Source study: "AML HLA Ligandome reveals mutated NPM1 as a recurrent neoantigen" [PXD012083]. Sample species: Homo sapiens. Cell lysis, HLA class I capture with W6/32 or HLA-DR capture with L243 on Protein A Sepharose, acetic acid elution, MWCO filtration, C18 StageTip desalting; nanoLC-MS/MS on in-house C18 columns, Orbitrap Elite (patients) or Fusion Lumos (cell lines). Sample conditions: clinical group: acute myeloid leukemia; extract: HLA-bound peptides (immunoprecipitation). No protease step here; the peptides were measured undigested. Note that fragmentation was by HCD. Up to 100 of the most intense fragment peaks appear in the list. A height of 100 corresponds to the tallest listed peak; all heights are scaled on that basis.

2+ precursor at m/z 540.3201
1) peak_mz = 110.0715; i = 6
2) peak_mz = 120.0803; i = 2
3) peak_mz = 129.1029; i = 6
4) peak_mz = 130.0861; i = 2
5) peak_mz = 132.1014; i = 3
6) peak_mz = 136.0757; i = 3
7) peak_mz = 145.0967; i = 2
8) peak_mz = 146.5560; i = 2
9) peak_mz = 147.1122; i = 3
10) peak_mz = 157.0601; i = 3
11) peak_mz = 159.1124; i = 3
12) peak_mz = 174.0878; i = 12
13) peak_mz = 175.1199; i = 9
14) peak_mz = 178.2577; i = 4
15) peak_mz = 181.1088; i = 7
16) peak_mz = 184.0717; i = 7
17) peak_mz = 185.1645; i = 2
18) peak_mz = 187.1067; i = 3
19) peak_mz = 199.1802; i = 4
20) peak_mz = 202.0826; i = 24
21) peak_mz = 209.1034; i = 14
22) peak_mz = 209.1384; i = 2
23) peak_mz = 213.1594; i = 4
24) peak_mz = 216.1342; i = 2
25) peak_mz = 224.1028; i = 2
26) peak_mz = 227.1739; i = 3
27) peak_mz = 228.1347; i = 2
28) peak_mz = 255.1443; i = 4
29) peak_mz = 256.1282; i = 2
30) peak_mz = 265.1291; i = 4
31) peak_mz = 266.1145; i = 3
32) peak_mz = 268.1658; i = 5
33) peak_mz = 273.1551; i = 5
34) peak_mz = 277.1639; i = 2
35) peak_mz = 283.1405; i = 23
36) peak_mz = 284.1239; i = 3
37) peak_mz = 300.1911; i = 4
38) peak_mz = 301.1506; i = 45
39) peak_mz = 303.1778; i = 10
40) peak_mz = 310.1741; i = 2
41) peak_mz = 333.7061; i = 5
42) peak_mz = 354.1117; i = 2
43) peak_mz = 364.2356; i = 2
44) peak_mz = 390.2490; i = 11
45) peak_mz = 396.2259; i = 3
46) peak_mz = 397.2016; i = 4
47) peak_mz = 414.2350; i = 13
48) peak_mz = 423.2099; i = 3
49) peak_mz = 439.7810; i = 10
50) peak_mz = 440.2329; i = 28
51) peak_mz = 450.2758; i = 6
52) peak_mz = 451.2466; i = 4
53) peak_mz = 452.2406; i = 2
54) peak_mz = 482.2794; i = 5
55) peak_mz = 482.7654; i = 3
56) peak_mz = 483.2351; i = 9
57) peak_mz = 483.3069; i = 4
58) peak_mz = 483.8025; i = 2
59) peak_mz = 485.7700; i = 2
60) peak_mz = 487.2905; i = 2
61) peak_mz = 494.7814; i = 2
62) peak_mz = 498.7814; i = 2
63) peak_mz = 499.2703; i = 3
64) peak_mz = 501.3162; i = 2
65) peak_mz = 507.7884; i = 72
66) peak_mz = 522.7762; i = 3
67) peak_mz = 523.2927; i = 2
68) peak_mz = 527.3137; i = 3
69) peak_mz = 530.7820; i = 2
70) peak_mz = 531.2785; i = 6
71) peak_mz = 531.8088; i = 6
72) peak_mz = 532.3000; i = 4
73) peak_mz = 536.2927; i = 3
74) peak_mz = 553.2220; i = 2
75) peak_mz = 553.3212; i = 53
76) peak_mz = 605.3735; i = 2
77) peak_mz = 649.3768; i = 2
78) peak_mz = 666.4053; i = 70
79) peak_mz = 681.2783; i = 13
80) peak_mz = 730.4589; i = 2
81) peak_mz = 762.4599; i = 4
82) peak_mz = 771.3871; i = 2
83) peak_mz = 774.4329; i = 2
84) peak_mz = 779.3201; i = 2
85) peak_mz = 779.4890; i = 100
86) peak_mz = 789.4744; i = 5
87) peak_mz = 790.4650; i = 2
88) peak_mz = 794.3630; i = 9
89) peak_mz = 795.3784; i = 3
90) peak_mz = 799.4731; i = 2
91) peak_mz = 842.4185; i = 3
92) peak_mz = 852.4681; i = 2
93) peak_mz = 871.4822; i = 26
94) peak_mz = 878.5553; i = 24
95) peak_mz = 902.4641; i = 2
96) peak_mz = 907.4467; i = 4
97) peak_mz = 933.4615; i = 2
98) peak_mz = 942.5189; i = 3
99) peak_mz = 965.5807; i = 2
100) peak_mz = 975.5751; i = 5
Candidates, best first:
1. NSVLIIHQR	99%
Modified residues: none; Elemental formula: C47H82N16O13; Calculated monoisotopic mass: 1078.6247 Da; Precursor error: +0.9 ppm; Cleavages seen: 8 of 8; Protein: Zinc finger and SCAN domain-containing protein 2 (ZSCAN2, Q7Z7L9); Position in protein: 570-578; Measured neutral mass: 1078.626 Da; Order not fixed by the main ion series: none
Ions assigned:
110.0715: Imm-H
159.1124: internal SV-CO
174.0878: a2
175.1199: y1
184.0717: b2-H2O
185.1645: internal VL-CO
187.1067: internal SV
199.1802: internal LI-CO
202.0826: b2
213.1594: internal VL
227.1739: internal LI
273.1551: a3
277.1639: y4(2+)
283.1405: b3-H2O
284.1239: b3-NH3
300.1911: internal SVL
301.1506: b3
303.1778: y2
333.7061: y5(2+)
364.2356: internal IIH
390.2490: y6(2+)
396.2259: b4-H2O
414.2350: b4
423.2099: y3-NH3
439.7810: y7(2+)
440.2329: y3
527.3137: b5
531.8088: p-NH3(2+)
536.2927: y4-NH3
553.3212: y4
649.3768: y5-NH3
666.4053: y5
762.4599: y6-NH3
779.4890: y6
878.5553: y7
965.5807: y8